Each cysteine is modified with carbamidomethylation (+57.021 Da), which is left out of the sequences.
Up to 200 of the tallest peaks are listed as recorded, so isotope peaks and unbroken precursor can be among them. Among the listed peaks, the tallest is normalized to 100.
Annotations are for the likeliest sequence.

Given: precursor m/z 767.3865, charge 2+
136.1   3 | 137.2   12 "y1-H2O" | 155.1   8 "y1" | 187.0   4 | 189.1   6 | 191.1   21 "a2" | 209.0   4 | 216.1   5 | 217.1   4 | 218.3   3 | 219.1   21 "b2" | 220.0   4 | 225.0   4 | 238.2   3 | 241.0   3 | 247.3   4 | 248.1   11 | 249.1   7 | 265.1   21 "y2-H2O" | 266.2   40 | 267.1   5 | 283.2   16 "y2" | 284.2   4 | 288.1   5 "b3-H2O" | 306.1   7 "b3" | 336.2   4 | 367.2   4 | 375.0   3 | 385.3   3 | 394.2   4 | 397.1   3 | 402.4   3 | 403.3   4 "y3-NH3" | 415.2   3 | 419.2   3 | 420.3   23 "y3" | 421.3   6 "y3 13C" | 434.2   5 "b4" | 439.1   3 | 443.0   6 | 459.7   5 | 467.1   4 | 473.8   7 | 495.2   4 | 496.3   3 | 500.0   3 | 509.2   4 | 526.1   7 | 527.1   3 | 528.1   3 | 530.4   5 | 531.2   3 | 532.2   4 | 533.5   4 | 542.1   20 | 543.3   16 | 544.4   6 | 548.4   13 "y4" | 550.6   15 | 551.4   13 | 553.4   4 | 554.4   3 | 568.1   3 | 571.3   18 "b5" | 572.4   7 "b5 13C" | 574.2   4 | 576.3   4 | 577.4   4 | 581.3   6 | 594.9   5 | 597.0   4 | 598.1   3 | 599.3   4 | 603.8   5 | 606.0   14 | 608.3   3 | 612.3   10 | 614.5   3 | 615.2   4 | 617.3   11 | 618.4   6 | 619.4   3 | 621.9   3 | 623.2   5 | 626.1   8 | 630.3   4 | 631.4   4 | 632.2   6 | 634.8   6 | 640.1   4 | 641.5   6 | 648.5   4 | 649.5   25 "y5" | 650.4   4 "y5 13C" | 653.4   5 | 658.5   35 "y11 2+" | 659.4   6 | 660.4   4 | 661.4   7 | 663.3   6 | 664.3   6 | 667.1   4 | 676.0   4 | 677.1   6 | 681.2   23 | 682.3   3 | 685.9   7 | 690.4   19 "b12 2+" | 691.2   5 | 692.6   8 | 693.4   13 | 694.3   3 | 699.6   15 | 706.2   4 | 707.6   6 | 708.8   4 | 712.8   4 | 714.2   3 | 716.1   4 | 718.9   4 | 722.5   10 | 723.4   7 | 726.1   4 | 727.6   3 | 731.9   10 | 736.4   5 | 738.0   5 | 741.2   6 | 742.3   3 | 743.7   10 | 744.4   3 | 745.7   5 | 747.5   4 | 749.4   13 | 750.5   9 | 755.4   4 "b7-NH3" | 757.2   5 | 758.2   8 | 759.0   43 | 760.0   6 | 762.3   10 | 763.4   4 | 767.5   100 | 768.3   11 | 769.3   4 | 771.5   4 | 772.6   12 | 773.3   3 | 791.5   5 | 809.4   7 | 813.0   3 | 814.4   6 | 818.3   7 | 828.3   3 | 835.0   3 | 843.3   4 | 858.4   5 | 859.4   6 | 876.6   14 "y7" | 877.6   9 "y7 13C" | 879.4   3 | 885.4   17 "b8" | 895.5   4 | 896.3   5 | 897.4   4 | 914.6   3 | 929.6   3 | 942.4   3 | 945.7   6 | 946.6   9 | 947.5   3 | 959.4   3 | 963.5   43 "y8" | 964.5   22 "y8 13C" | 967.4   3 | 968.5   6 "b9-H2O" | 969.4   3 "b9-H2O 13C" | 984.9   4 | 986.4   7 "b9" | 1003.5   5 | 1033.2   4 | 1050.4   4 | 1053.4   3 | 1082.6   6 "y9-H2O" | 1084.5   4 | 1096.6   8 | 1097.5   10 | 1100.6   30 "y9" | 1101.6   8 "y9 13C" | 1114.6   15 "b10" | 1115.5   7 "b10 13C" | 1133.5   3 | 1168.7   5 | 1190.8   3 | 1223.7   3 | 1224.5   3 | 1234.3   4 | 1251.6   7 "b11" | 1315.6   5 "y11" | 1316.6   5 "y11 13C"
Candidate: AFSQHSNLTQHQK[Label:13C(6)15N(2)] (confidence 99%)
Elemental formula: C59[13C]6H100N20[15N]2O21 | Monoisotopic mass: 1532.7575 Da | Mass error: +0.6 ppm | Bond coverage: 10 of 12 | Organism: Homo sapiens | Residues whose order the peaks leave open: A1-F2, N7-L8

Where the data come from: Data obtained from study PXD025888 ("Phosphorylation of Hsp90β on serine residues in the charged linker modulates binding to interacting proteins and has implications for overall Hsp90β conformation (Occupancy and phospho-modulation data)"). The analysed material came from Homo sapiens. Instrument = Orbitrap Fusion. Expect fragment mass errors of up to 0.5 m/z.